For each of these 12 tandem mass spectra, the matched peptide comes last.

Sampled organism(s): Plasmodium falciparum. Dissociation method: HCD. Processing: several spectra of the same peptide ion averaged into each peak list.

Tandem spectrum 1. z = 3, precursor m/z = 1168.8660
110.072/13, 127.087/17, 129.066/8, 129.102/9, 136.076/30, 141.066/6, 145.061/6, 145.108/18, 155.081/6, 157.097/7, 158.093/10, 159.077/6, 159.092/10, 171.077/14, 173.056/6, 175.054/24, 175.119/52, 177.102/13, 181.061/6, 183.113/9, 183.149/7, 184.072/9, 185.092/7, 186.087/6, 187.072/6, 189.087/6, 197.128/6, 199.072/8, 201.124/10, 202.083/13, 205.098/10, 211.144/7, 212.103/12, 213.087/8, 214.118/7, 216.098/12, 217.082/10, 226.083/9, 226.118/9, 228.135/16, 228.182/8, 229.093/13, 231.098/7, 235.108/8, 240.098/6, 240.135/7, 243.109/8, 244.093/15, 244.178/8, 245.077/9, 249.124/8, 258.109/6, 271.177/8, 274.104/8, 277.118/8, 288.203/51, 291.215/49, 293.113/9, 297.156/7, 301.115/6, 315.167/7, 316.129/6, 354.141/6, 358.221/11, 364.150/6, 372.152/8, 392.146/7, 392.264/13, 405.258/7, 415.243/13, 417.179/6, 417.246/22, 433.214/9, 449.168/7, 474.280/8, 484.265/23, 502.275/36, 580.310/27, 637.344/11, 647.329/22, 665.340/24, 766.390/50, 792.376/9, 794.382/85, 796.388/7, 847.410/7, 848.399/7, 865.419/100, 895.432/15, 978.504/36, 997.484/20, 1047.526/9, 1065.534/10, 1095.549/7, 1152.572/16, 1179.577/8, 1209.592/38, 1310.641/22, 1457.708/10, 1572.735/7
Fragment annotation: 175.12 y1 +R; 288.20 y2 +L; 417.25 y3 +E; 580.31 y4 +Y; 244.18 b1 +(itraq4)-V; 358.22 b2 +N; 415.24 b3 +G; 502.28 b4 +S; 665.34 b5 +Y; 794.38 b6 +E; 865.42 b7 +A; 978.50 b8 +L; 1065.53 b9 +S; 1179.58 b11 +GG; 158.09 y1-NH3; 271.18 y2-NH3; 484.27 b4-H2O; 647.33 b5-H2O; 847.41 b7-H2O; 848.40 b7-NH3; 1047.53 b9-H2O; 474.28 a4; 637.34 a5; 766.39 a6; 129.10 int(GV-CO); 141.07 int(TG-H2O); 145.06 int(GS); 157.10 int(GV); 159.08 int(TG); 171.08 int(ST-H2O); 177.10 int(GF-CO); 183.11 int(LS-H2O); 184.07 int(SGG-H2O); 187.07 int(EG); 189.09 int(ST); 199.07 int(SE-H2O); 201.12 int(LS); 202.08 int(SGG); 205.10 int(GF); 213.09 int(TE-H2O); 214.12 int(GGV); 216.10 int(TGG); 217.08 int(SE); 231.10 int(TE); 245.08 int(ED); 249.12 int(FT); 274.10 int(SEG); 277.12 int(FE); 293.11 int(YE); 315.17 int(LSGG); 364.15 int(YEA); 392.15 int(FED); 449.17 int(GFED); 136.08 immonium Y; 159.09 immonium W; 145.11 tag ion
Peptide: (itraq4)-VNGSYEALSGGSTSEGFEDFTGGVTEW(ox)YELR (fairly high)

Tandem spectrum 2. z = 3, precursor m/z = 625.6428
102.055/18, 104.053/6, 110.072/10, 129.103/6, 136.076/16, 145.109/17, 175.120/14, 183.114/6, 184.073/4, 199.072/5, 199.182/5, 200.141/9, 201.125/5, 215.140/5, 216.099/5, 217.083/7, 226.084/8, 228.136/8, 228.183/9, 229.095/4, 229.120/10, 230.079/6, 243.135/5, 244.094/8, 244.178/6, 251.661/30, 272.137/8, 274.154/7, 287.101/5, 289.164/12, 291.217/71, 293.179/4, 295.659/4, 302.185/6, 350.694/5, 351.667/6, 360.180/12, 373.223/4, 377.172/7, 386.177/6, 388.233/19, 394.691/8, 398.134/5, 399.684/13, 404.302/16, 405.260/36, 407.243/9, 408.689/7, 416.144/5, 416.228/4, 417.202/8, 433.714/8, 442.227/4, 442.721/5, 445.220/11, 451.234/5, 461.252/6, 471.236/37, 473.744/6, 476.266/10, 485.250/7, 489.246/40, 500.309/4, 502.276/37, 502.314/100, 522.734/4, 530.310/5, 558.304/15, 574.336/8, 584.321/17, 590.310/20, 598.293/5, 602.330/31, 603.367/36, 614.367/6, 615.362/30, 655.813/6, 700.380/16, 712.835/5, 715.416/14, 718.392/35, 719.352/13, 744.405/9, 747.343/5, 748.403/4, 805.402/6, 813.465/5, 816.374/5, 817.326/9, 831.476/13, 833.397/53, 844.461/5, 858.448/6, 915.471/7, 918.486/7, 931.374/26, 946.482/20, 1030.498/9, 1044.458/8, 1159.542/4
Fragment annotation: 291.22 y1 +K(itraq4); 405.26 y2 +N; 502.31 y3 +P; 251.66 y3(2+); 603.37 y4 +T; 302.19 y4(2+); 718.39 y5 +D; 831.48 y6 +I; 816.37 y12(2+); 244.18 b1 +(itraq4)-V; 407.24 b2 +Y; 817.33 b5 +S(ph)NE; 931.37 b6 +N; 1044.46 b7 +I; 388.23 y2-NH3; 293.18 y4-H2O(2+); 700.38 y5-H2O; 350.69 y5-H2O(2+); 813.47 y6-H2O; 476.27 b3-H3PO4; 590.31 b4-H3PO4; 719.35 b5-H3PO4; 833.40 b6-H3PO4; 946.48 b7-H3PO4; 199.07 int(DT-H2O); 200.14 int(NI-CO); 201.13 int(ID-CO); 216.10 int(NE-CO); 217.08 int(DT); 226.08 int(NE-H2O); 228.14 int(NI); 229.12 int(ID); 244.09 int(NE); 102.06 immonium E; 136.08 immonium Y; 145.11 tag ion
Peptide: (itraq4)-VYS(ph)NENIIDTPNK(itraq4) (high)

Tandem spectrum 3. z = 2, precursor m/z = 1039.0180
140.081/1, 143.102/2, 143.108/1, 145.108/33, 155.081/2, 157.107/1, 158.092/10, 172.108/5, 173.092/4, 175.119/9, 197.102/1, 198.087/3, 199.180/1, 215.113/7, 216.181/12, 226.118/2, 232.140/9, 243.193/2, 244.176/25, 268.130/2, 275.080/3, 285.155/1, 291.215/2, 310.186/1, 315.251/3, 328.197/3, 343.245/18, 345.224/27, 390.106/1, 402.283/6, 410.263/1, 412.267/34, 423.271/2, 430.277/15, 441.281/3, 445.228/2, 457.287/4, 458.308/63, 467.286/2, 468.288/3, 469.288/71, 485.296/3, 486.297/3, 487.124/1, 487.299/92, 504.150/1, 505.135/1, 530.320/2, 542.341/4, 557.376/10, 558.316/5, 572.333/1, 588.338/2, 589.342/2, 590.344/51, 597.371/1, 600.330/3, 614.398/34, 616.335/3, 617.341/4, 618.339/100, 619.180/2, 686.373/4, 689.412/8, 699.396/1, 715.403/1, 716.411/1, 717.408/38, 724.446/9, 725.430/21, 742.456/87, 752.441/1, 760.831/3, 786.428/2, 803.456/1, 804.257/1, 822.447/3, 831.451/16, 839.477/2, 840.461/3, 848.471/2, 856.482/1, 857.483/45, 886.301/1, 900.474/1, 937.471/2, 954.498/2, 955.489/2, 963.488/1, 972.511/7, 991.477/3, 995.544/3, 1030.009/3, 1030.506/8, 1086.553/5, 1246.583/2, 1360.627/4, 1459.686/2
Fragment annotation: 175.12 y1 +R; 232.14 y2 +G; 345.22 y3 +L; 458.31 y4 +L; 557.38 y5 +V; 614.40 y6 +G; 742.46 y7 +Q; 857.48 y8 +D; 972.51 y9 +D; 1086.55 y10 +N; 1246.58 y11 +C(cam); 1360.63 y12 +N; 1459.69 y13 +V; 244.18 b1 +(itraq4)-V; 343.25 b2 +V; 430.28 b3 +S; 487.30 b4 +G; 618.34 b5 +M; 717.41 b6 +V; 831.45 b7 +N; 991.48 b8 +C(cam); 157.11 y1-H2O; 158.09 y1-NH3; 215.11 y2-NH3; 328.20 y3-NH3; 441.28 y4-NH3; 597.37 y6-NH3; 725.43 y7-NH3; 839.48 y8-H2O; 840.46 y8-NH3; 954.50 y9-H2O; 955.49 y9-NH3; 412.27 b3-H2O; 469.29 b4-H2O; 600.33 b5-H2O; 699.40 b6-H2O; 216.18 a1; 315.25 a2; 402.28 a3; 590.34 a5; 689.41 a6; 803.46 a7; 963.49 a8; 1030.01 prec-H2O(2+); 1030.51 prec-NH3(2+); 275.08 int(NC(cam)); 285.16 int(QGV); 390.11 int(C(cam)ND); 504.15 int(NC(cam)ND); 505.14 int(C(cam)NDD); 145.11 tag ion
Peptide: (itraq4)-VVSGMVNC(cam)NDDQGVLLGR (high)

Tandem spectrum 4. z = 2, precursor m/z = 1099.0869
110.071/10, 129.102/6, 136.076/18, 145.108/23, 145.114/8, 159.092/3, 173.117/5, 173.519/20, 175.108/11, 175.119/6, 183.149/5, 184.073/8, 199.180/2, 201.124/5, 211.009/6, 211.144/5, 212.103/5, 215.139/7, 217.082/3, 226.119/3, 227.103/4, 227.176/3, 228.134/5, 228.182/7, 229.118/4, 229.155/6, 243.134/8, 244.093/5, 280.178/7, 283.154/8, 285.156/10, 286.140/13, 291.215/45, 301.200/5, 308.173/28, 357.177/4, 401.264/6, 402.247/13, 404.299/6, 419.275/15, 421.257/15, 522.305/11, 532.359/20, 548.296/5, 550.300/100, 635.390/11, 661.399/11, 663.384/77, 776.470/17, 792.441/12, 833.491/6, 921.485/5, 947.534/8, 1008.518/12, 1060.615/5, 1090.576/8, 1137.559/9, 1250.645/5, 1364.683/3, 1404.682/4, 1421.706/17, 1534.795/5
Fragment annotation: 291.22 y1 +K(itraq4); 419.28 y2 +Q; 532.36 y3 +L; 661.40 y4 +E; 792.44 y5 +M; 921.49 y6 +E; 1008.52 y7 +S; 1137.56 y8 +E; 1250.65 y9 +L; 1364.68 y10 +N; 1421.71 y11 +G; 1534.80 y12 +I; 308.17 b1 +(itraq4)-Y; 421.26 b2 +L; 550.30 b3 +E; 663.38 b4 +L; 776.47 b5 +I; 833.49 b6 +G; 947.53 b7 +N; 1060.62 b8 +L; 401.26 y2-H2O; 402.25 y2-NH3; 1404.68 y11-NH3; 280.18 a1; 522.31 a3; 635.39 a4; 1090.58 prec-NH3(2+); 199.18 int(LI-CO); 215.14 int(LE-CO); 217.08 int(ES); 227.18 int(LI); 228.13 int(NL); 243.13 int(LE); 285.16 int(IGN); 357.18 int(NLE); 136.08 immonium Y; 145.11 tag ion
Peptide: (itraq4)-YLELIGNLESEMELQK(itraq4) (high)

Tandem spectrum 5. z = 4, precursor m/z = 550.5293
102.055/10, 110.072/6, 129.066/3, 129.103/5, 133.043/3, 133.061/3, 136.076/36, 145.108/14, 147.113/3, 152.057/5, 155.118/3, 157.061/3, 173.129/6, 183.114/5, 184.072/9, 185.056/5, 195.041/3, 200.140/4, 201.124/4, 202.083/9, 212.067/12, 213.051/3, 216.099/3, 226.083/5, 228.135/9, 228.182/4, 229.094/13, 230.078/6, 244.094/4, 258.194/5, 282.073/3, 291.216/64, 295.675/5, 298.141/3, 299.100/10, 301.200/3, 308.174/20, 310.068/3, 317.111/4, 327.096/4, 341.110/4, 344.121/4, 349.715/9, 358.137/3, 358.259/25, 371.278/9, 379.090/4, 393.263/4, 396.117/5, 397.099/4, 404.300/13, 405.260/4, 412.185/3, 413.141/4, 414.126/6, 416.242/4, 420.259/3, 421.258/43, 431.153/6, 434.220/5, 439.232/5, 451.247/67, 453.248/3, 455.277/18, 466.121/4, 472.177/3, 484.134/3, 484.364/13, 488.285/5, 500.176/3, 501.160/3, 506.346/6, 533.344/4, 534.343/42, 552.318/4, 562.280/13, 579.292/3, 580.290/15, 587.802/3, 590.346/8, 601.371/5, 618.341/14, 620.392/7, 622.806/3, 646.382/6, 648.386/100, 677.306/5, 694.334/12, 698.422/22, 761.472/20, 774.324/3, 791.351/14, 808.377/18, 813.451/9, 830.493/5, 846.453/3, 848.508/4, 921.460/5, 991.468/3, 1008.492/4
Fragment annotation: 291.22 y1 +K(itraq4); 451.25 y2 +C(cam); 580.29 y3 +E; 694.33 y4 +N; 808.38 y5 +N; 921.46 y6 +I; 1008.49 y7 +S; 308.17 b1 +(itraq4)-Y; 421.26 b2 +I; 534.34 b3 +L; 648.39 b4 +N; 761.47 b5 +I; 848.51 b6 +S; 434.22 y2-NH3; 562.28 y3-H2O; 677.31 y4-NH3; 791.35 y5-NH3; 991.47 y7-NH3; 830.49 b6-H2O; 393.26 a2; 506.35 a3; 620.39 a4; 173.13 int(IS-CO); 183.11 int(IS-H2O); 184.07 int(SN-H2O); 200.14 int(LN-CO); 201.12 int(IS); 202.08 int(SN); 216.10 int(NE-CO); 226.08 int(NE-H2O); 228.14 int(LN); 229.09 int(NN); 230.08 int(ND); 244.09 int(NE); 299.10 int(NDS-H2O); 317.11 int(NDS); 344.12 int(NND); 358.14 int(NNE); 431.15 int(SNND); 102.06 immonium E; 133.04 immonium C(cam); 136.08 immonium Y; 145.11 tag ion
Peptide: (itraq4)-YILNISNNDSINNEC(cam)K(itraq4) (high)

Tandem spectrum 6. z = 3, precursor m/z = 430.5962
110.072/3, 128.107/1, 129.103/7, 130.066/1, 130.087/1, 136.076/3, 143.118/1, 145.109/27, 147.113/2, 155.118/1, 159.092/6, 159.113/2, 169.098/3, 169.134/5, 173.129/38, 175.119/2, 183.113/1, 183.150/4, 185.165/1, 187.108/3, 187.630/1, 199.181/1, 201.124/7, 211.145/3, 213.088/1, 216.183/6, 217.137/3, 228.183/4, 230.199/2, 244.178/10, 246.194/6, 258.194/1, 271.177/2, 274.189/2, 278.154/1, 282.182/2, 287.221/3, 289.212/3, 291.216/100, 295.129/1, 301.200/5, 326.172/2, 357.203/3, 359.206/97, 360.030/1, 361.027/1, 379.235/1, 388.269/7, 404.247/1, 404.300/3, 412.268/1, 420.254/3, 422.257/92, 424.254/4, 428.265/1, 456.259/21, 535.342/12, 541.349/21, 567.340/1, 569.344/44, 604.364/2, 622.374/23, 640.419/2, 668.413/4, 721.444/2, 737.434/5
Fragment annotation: 291.22 y1 +K(itraq4); 422.26 y2 +M; 535.34 y3 +L; 622.37 y4 +S; 721.44 y5 +V; 244.18 b1 +(itraq4)-V; 359.21 b2 +D; 456.26 b3 +P; 569.34 b4 +L; 668.41 b5 +V; 274.19 y1-NH3; 404.25 y2-H2O; 604.36 y4-H2O; 737.43 b6-H2O; 216.18 a1; 428.27 a3; 541.35 a4; 640.42 a5; 159.11 int(VS-CO); 169.10 int(VS-H2O); 173.13 int(SL-CO); 183.11 int(SL-H2O); 183.15 int(PL-CO); 187.11 int(VS); 201.12 int(SL); 211.15 int(PL); 213.09 int(DP); 326.17 int(DPL); 145.11 tag ion
Peptide: (itraq4)-VDPLVSLMK(itraq4) (high)

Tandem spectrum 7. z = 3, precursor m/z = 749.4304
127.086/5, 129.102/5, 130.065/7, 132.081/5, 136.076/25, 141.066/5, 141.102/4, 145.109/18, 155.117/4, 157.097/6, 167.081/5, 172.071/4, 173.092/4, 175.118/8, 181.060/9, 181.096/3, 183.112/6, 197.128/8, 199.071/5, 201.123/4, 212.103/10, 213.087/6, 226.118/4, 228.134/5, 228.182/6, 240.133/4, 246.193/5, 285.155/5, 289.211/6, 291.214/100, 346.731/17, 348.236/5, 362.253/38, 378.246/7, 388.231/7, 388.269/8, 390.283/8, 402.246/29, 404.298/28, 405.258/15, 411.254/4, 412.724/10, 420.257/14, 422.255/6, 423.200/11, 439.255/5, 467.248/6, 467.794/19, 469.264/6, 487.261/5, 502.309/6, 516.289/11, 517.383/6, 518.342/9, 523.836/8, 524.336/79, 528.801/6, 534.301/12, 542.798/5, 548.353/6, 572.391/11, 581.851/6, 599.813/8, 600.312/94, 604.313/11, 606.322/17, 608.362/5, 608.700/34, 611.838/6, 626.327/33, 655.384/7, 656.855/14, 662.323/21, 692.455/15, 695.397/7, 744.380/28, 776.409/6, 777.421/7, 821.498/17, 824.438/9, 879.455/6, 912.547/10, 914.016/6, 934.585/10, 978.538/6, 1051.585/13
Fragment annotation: 291.21 y1 +K(itraq4); 420.26 y2 +E; 692.46 y3 +K(itraq4); 346.73 y3(2+); 821.50 y4 +E; 411.25 y4(2+); 934.59 y5 +L; 467.79 y5(2+); 524.34 y6(2+) +L; 581.85 y7(2+) +D; 655.38 y8(2+) +F; 912.55 y11(2+) +K(itraq4)EL; 608.70 y11(3+); 423.20 b2 +(itraq4)-YD; 695.40 b3 +K(itraq4); 824.44 b4 +E; 412.72 b4(2+); 469.26 b5(2+) +L; 542.80 b6(2+) +F; 600.31 b7(2+) +D; 656.86 b8(2+) +L; 914.02 b11(2+) +LEK(itraq4); 978.54 b12(2+) +E; 402.25 y2-H2O; 388.23 int(DK(itraq4)); 136.08 immonium Y; 145.11 tag ion
Peptide: (itraq4)-YDK(itraq4)ELFDLLEK(itraq4)EK(itraq4) (high)

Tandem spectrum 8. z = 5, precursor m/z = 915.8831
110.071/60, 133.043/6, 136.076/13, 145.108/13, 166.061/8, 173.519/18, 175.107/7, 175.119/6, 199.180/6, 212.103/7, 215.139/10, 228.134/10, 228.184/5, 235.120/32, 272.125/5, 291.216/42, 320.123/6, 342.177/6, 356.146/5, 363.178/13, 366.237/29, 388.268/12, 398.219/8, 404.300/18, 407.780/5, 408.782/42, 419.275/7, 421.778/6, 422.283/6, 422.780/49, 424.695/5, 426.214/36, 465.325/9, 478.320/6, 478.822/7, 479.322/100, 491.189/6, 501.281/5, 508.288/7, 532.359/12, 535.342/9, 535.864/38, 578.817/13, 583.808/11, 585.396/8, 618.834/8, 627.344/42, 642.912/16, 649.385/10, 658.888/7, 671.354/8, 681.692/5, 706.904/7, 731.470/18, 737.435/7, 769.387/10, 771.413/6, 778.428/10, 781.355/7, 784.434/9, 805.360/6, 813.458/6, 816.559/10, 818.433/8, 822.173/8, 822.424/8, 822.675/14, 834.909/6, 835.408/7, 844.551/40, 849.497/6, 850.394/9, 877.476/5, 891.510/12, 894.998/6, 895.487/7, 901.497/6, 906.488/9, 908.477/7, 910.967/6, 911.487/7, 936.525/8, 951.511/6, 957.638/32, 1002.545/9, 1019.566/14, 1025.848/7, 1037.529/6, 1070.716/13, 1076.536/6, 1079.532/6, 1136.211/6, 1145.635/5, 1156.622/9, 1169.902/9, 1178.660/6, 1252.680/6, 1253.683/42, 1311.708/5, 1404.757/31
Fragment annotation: 291.22 y1 +K(itraq4); 404.30 y2 +I; 535.34 y3 +M; 649.39 y4 +N; 778.43 y5 +E; 891.51 y6 +L; 1019.57 y7 +Q; 1156.62 y8 +H; 578.82 y8(2+); 1253.68 y9 +P; 627.34 y9(2+); 1136.21 y26(3+); 731.47 b5; 366.24 b5(2+); 844.55 b6 +I; 422.78 b6(2+); 957.64 b7 +L; 479.32 b7(2+); 1070.72 b8 +I; 535.86 b8(2+); 585.40 b9(2+) +V; 642.91 b10(2+) +D; 1037.53 b24(3+); 1002.55 y7-NH3; 501.28 y7-H2O(2+); 618.83 y9-NH3(2+); 816.56 a6; 228.13 int(NL); 235.12 int(PH); 272.13 int(VDG); 320.12 int(GDF); 342.18 int(NNL); 363.18 int(PHQ); 491.19 int(FDNN); 818.43 int(PFK(itraq4)WD); 110.07 immonium H; 133.04 immonium C(cam); 145.11 tag ion
Peptide: (itraq4)-VK(itraq4)TGGILIVDGC(cam)PFK(itraq4)WDEGDFDNNLVPHQLENMIK(itraq4) (fairly high)

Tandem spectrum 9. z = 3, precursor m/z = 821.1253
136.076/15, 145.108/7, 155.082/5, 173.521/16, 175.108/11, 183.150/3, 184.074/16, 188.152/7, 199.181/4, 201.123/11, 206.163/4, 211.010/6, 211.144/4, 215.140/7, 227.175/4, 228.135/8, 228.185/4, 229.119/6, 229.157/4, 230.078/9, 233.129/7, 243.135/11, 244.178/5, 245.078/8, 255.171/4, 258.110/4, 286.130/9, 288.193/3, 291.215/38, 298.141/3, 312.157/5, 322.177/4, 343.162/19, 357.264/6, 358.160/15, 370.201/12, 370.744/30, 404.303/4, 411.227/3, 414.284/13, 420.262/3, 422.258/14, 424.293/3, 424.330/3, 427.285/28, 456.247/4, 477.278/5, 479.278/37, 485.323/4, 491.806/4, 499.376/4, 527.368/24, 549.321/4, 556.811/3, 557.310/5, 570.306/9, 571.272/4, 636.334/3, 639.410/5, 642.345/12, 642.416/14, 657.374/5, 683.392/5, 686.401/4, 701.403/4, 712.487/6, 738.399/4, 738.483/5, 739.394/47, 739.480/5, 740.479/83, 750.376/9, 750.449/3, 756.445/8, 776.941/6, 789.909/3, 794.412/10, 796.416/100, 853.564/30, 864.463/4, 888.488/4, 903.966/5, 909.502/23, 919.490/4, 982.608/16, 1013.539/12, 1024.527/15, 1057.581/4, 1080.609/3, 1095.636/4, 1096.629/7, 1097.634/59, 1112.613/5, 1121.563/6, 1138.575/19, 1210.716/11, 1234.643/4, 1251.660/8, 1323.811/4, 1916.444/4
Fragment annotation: 291.22 y1 +K(itraq4); 422.26 y2 +M; 479.28 y3 +G; 642.35 y4 +Y; 739.39 y5 +P; 370.20 y5(2+); 796.42 y6 +G; 909.50 y7 +I; 1024.53 y8 +D; 1138.58 y9 +N; 1251.66 y10 +L; 244.18 b1 +(itraq4)-V; 357.26 b2 +L; 414.28 b3 +G; 527.37 b4 +I; 740.48 b6 +NV; 853.56 b7 +I; 982.61 b8 +E; 1097.63 b9 +D; 1210.72 b10 +I; 1323.81 b11 +L; 1080.61 b9-NH3; 499.38 a4; 712.49 a6; 155.08 int(GP); 199.18 int(IL-CO); 201.12 int(DI-CO); 215.14 int(IE-CO); 227.18 int(IL); 228.14 int(IN); 229.12 int(DI); 230.08 int(ND); 243.14 int(IE); 245.08 int(ED); 343.16 int(LND); 358.16 int(IED); 456.25 int(NVIE); 136.08 immonium Y; 145.11 tag ion
Peptide: (itraq4)-VLGINVIEDILNDIGPYGMK(itraq4) (high)

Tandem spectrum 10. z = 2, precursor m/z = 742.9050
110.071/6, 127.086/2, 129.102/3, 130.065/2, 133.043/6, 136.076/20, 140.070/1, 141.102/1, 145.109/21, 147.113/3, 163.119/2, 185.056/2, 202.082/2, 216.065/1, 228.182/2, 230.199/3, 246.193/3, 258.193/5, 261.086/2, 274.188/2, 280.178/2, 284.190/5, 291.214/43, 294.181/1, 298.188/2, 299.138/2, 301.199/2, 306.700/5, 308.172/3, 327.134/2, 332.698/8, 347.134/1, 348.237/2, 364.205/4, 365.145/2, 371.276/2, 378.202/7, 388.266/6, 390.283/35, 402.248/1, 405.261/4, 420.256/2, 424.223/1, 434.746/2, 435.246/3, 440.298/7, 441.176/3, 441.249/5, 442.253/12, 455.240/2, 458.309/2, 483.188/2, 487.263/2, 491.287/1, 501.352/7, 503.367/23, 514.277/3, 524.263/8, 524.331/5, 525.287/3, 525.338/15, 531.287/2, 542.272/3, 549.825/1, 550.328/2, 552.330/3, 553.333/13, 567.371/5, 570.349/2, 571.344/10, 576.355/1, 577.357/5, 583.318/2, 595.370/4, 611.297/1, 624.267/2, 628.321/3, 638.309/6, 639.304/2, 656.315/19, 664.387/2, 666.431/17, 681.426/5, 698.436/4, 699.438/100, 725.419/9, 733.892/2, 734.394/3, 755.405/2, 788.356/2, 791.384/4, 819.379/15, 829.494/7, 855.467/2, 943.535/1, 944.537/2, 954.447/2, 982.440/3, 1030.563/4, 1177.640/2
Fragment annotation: 291.21 y1 +K(itraq4); 390.28 y2 +V; 503.37 y3 +L; 666.43 y4 +Y; 829.49 y5 +Y; 943.54 y6 +N; 1030.56 y7 +S; 1177.64 y8 +F; 308.17 b1 +(itraq4)-Y; 455.24 b2 +F; 542.27 b3 +S; 656.32 b4 +N; 819.38 b5 +Y; 982.44 b6 +Y; 274.19 y1-NH3; 524.26 b3-H2O; 638.31 b4-H2O; 280.18 a1; 514.28 a3; 628.32 a4; 791.38 a5; 954.45 a6; 733.89 prec-H2O(2+); 734.39 prec-NH3(2+); 347.13 int(SNY-H2O); 365.15 int(SNY); 441.18 int(NYY); 136.08 immonium Y; 145.11 tag ion; 639.30 b4-H2O iso1; 944.54 y6 iso1
Peptide: (itraq4)-YFSNYYLVK(itraq4) (high)

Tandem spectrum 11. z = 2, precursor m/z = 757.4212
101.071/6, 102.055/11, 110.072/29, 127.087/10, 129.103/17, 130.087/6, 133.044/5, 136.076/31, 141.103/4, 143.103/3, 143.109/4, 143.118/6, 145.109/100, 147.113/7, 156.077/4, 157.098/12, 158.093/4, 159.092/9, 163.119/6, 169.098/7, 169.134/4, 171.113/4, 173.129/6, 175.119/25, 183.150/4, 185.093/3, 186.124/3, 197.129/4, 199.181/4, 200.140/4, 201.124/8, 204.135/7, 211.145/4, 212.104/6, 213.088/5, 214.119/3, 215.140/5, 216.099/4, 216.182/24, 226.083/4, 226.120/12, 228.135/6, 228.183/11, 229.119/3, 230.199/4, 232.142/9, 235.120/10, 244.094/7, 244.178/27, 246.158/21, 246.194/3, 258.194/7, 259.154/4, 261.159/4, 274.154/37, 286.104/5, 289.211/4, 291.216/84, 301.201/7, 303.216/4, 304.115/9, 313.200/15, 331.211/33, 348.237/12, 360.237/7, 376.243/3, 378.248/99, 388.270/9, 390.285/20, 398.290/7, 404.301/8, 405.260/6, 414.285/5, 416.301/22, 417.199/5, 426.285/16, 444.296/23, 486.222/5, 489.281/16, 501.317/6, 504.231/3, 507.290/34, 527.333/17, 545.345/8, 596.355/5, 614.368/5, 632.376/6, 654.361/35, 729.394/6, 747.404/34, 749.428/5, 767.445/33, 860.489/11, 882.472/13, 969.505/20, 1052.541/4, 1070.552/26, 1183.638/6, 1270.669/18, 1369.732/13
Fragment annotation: 291.22 y1 +K(itraq4); 378.25 y2 +S; 507.29 y3 +E; 654.36 y4 +F; 767.45 y5 +L; 882.47 y6 +D; 969.51 y7 +S; 1070.55 y8 +T; 1183.64 y9 +I; 1270.67 y10 +S; 244.18 b1 +(itraq4)-V; 331.21 b2 +S; 444.30 b3 +I; 545.35 b4 +T; 632.38 b5 +S; 747.40 b6 +D; 860.49 b7 +L; 360.24 y2-H2O; 489.28 y3-H2O; 749.43 y5-H2O; 1052.54 y8-H2O; 313.20 b2-H2O; 426.29 b3-H2O; 527.33 b4-H2O; 614.37 b5-H2O; 729.39 b6-H2O; 216.18 a1; 303.22 a2; 416.30 a3; 173.13 int(SI-CO); 197.13 int(IT-H2O); 201.12 int(SI); 215.14 int(IT); 229.12 int(DL); 261.16 int(LF); 286.10 int(TSD-H2O); 304.12 int(TSD); 417.20 int(ITSD); 102.06 immonium E; 145.11 tag ion
Peptide: (itraq4)-VSITSDLFESK(itraq4) (high)

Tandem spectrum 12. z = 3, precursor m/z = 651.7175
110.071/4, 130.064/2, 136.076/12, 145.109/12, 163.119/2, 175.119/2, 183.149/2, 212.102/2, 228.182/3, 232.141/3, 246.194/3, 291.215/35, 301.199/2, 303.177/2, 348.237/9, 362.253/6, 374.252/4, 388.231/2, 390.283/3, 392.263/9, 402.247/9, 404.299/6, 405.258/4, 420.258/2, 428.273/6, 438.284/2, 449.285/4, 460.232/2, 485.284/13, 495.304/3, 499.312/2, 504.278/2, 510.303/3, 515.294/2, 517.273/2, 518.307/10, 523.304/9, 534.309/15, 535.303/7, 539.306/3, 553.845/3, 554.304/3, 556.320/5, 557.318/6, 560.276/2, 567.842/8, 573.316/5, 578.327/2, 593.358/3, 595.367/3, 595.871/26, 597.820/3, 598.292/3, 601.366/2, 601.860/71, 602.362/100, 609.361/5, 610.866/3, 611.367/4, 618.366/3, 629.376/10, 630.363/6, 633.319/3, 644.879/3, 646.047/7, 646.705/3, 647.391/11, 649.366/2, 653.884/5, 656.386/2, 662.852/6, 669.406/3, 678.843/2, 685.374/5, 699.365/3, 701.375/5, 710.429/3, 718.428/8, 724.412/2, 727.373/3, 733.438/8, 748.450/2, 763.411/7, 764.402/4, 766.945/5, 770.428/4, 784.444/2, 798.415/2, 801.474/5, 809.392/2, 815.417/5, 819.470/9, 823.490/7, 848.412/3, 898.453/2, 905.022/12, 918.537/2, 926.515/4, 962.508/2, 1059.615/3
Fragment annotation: 291.22 y1 +K(itraq4); 420.26 y2 +E; 647.39 y4 +LN; 718.43 y5 +A; 819.47 y6 +T; 918.54 y7 +V; 595.87 y8(2+) +K(itraq4); 766.95 y11(2+) +NID; 823.49 y12(2+) +I; 535.30 b3 +(itraq4)-YIN; 763.41 b5 +ID; 518.31 b6(2+) +K(itraq4); 567.84 b7(2+) +V; 618.37 b8(2+) +T; 653.88 b9(2+) +A; 710.43 b10(2+) +L; 402.25 y2-H2O; 629.38 y4-H2O; 609.36 b8-H2O(2+); 644.88 b9-H2O(2+); 646.05 prec-NH3(3+); 136.08 immonium Y; 145.11 tag ion; 764.40 b5 iso1
Peptide: (itraq4)-YINIDK(itraq4)VTALNEK(itraq4) (high)